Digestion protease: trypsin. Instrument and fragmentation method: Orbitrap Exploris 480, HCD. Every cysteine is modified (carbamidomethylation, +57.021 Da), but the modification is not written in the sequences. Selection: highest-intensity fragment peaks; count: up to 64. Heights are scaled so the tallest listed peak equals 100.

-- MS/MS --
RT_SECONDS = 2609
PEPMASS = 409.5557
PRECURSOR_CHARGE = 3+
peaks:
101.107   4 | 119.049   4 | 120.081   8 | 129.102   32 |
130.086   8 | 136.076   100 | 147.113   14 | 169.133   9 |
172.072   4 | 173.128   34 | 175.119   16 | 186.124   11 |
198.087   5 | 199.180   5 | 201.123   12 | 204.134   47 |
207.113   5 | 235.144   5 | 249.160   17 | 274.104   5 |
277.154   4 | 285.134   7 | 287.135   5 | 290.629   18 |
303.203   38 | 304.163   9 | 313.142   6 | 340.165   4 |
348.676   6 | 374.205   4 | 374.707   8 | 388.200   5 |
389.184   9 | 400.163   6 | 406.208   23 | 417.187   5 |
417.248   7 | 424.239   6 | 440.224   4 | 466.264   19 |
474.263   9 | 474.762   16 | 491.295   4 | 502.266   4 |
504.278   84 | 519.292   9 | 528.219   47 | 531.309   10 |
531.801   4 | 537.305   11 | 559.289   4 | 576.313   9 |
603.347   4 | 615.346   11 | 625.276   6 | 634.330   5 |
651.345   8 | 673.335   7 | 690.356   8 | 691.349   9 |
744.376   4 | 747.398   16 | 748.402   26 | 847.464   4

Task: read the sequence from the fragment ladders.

The precursor, m/z 409.5557 with charge state 3+, has neutral mass 1225.645 Da.

For the y series, read from the C-terminus and start from water plus a proton (19.018):
y1 147.113: +128.095 = K
y2 204.134: +57.021 = G
y3 303.203: +99.069 = V
y4 466.264: +163.061 = Y
y5 537.305: +71.041 = A
y6 651.345: +114.040 = N
The whole peptide (MH+) lies 575.31 above the last y ion, matching a gap of unknown composition

Reading the b ions from the N-terminus, with a proton (1.007) as the start:
b 406.208: +405.201 = a gap of unknown composition
b 519.292: +113.084 = L/I
b 576.313: +57.021 = G
b 690.356: +114.043 = N

Result: [405.201 Da]LGNAYVGK, incomplete where a mass is shown. Mass does not tell L from I, so L stands for either.

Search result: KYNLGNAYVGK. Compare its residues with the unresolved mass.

405.201 = KYN (calculated 405.201)
Whole peptide: calculated 1225.646 Da, measured 1225.645.

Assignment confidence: secure, 99%
Fragment annotation: [(101.107, "a1"), (129.102, "y1-H2O"), (130.086, "y1-NH3"), (136.076, "immonium Y"), (147.113, "y1"), (172.072, "GN internal"), (186.124, "y2-H2O"), (204.134, "y2"), (303.203, "y3"), (388.200, "b3-H2O"), (389.184, "b3-NH3"), (406.208, "b3"), (466.264, "y4"), (491.295, "a4"), (502.266, "b4-NH3"), (519.292, "b4"), (537.305, "y5"), (559.289, "b5-NH3"), (576.313, "b5"), (651.345, "y6"), (673.335, "b6-NH3"), (690.356, "b6")]
Probable second peptide in the scan: FHDQPVSIER [z=3] - y1 175.119, b2 285.134, y2 304.163, b3 400.163, y3 417.248, y4 504.278, b4 528.219, y5 603.347, b5 625.276